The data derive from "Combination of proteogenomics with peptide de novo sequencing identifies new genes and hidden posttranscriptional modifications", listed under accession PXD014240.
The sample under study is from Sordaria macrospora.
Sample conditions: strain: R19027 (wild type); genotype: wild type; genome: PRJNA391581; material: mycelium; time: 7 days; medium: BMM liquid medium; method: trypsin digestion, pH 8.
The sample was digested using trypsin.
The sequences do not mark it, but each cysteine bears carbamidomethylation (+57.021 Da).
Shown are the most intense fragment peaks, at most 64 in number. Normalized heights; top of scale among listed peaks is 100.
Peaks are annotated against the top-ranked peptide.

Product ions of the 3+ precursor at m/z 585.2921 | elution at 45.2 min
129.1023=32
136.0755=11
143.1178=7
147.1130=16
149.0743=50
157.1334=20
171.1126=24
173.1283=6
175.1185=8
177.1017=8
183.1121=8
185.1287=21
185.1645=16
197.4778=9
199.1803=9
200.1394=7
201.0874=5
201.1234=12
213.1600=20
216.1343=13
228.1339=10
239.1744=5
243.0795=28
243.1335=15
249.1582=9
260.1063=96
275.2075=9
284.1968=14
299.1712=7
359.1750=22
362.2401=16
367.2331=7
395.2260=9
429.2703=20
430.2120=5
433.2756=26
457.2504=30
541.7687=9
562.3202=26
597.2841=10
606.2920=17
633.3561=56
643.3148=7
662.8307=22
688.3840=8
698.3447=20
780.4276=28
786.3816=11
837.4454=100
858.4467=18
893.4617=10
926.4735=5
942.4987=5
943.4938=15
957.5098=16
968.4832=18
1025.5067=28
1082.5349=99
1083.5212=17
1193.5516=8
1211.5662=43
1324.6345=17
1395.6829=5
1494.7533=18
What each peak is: 129.1023 (y1-H2O), 143.1178 (internal VA-CO), 147.1130 (y1), 157.1334 (internal AL-CO), 171.1126 (internal VA), 185.1287 (internal AL), 200.1394 (internal QV-CO), 201.0874 (internal AE), 216.1343 (internal SK), 228.1339 (internal QV), 243.0795 (b2-NH3), 243.1335 (internal LE), 260.1063 (b2), 275.2075 (y2), 284.1968 (internal VAL), 299.1712 (internal QVA), 359.1750 (b3), 362.2401 (y3), 430.2120 (b4), 433.2756 (y4), 541.7687 (y11^2), 562.3202 (y5), 597.2841 (y12-H2O^2), 606.2920 (y12^2), 633.3561 (y6), 662.8307 (y13^2), 698.3447 (y14^2), 780.4276 (y7), 786.3816 (b8), 837.4454 (y8), 968.4832 (y9), 1025.5067 (y10), 1082.5349 (y11), 1193.5516 (y12-H2O), 1211.5662 (y12), 1395.6829 (y14), 1494.7533 (y15)
Ranked matches: {"MQVALEGGMGFAEASKK": "99%"}
Mods: none; Elemental formula: C75H124N20O24S2; Calculated mass: 1752.8539 Da; Precursor error: +0.3 ppm; Explained intensity: 72%; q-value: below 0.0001; Protein: Uncharacterized protein (SMACR_00505, A0A8S9A0Y1); Taxon: Sordaria macrospora; Residues the ladder does not order: M1-Q2